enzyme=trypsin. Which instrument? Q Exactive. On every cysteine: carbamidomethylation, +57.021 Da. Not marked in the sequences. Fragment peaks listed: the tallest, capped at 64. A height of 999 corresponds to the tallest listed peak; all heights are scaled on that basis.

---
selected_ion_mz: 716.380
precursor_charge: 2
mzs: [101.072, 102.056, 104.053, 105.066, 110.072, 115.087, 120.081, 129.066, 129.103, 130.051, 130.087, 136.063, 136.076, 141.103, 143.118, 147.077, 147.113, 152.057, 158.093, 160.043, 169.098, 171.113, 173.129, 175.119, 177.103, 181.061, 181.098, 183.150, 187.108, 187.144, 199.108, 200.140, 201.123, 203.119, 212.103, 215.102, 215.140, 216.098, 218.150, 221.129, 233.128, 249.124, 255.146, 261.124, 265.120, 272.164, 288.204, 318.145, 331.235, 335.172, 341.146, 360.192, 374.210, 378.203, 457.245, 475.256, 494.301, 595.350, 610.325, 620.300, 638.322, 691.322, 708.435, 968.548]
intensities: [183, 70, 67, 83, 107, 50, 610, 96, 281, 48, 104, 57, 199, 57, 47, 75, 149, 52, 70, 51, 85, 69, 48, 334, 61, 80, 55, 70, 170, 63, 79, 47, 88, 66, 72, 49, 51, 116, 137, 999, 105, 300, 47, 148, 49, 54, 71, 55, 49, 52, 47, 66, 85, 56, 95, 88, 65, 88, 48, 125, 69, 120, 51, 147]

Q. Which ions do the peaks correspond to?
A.
147.113 y1 +K
218.150 y2 +A
331.235 y3 +I
494.301 y4 +Y
595.350 y5 +T
708.435 y6 +L
968.548 y8 +PY
249.124 b2 +TF
129.103 y1-H2O
130.087 y1-NH3
200.140 y2-H2O
201.123 y2-NH3
318.145 b3-H2O
221.129 a2
187.144 int LT-CO
215.140 int LT
216.098 int SQ
233.128 int PY-CO
261.124 int PY
265.120 int TY
360.192 int YLT-H2O
374.210 int PYL
378.203 int YLT
475.256 int PYLT
638.322 int PYLTY
101.072 imm. Q
120.081 imm. F
136.076 imm. Y

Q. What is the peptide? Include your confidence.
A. TFSQPYLTYIAK
Chance of being right: 0.99

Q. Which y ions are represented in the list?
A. y1, y2, y3, y4, y5, y6 and y8.

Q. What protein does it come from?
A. Uroporphyrinogen decarboxylase (NCU02771, Q7SE23), residues 259 to 270.